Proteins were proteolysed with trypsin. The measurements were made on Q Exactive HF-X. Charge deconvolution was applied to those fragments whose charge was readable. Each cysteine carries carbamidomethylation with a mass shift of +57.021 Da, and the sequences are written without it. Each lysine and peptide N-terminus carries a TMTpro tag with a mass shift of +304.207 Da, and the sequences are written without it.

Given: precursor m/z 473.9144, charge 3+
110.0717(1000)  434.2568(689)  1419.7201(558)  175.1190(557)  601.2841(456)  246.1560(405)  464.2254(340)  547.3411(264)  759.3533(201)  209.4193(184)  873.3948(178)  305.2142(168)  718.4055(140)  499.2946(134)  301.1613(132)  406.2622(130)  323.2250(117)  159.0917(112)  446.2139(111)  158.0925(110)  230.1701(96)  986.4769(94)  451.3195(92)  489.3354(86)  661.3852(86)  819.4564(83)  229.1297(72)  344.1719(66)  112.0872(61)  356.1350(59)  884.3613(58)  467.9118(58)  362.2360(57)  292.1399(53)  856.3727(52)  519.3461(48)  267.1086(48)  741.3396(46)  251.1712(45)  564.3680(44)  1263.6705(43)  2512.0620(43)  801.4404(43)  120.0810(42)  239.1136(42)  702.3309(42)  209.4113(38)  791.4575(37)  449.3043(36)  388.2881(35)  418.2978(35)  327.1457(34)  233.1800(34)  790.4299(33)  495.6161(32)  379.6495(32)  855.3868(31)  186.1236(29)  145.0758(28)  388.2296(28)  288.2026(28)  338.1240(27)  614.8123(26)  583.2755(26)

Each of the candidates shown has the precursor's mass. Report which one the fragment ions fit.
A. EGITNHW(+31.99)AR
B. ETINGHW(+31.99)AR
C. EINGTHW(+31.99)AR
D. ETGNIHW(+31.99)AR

Answer: C

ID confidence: 90%
Fragment matches: 110.0717 is H immonium, 112.0872 is R-NH3 immonium, 158.0925 is y1-NH3, 159.0917 is W immonium, 175.1190 is y1, 229.1297 is y2-NH3, 239.1136 is TH internal, 246.1560 is y2, 305.2142 is whole tag, 356.1350 is HW(+31.99) internal, 406.2622 is a1, 434.2568 is b1, 446.2139 is y3-H2O, 464.2254 is y3, 467.9118 is p-H2O+++, 519.3461 is a2, 547.3411 is b2, 583.2755 is y4-H2O, 601.2841 is y4, 661.3852 is b3, 702.3309 is y5, 718.4055 is b4, 741.3396 is y6-H2O, 759.3533 is y6, 791.4575 is a5, 801.4404 is b5-H2O, 819.4564 is b5, 855.3868 is y7-H2O, 856.3727 is y7-NH3, 873.3948 is y7, 986.4769 is y8, 1419.7201 is p